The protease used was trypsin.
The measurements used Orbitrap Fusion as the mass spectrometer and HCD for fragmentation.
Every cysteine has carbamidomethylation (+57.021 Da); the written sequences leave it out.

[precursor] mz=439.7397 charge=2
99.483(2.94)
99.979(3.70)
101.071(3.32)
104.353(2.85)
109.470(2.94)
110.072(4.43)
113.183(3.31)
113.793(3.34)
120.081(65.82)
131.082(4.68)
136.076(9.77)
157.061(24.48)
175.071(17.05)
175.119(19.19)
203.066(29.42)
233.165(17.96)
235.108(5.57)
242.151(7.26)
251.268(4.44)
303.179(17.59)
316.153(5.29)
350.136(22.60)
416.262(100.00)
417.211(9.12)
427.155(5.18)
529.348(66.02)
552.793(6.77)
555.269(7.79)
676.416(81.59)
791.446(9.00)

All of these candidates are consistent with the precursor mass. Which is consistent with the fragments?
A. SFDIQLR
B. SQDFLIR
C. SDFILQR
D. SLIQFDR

Option C: SDFILQR. The number of matched b and y ions is 6 for A, 2 for B, 8 for C and 2 for D.

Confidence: 99%
Annotated peaks: 101.071: Q immonium, 120.081: F immonium, 175.071: a2, 175.119: y1, 203.066: b2, 242.151: LQ internal, 303.179: y2, 350.136: b3, 416.262: y3, 529.348: y4, 676.416: y5, 791.446: y6